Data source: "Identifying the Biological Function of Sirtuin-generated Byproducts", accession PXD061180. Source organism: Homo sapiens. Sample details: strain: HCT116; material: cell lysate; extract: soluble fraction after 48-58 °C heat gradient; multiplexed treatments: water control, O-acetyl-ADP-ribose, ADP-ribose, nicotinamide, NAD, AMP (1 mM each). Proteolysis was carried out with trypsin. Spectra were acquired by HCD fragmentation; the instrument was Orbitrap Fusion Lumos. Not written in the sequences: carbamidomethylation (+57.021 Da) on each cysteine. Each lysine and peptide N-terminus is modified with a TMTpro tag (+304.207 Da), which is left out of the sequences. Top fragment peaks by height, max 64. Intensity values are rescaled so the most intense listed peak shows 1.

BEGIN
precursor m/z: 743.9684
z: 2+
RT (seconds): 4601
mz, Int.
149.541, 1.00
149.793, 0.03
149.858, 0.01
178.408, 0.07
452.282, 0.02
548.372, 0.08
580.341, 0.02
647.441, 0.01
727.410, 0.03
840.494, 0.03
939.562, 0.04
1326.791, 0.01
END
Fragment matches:
548.372 y2
647.441 y3
452.282 b1
580.341 b2
727.410 b3
840.494 b4
939.562 b5
Plausible peptides:
  FQFIVPK	99%
PTMs: only the fixed ones
Molecular formula: C61[13C]14H117N11[15N]4O15
Explained intensity: 17%
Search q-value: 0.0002
From protein: Protein ABHD18 (ABHD18, Q0P651)
Position in protein: 94-100
Taxon: Homo sapiens
Precursor neutral mass: 1485.922 Da
Order taken from the database: P6-K7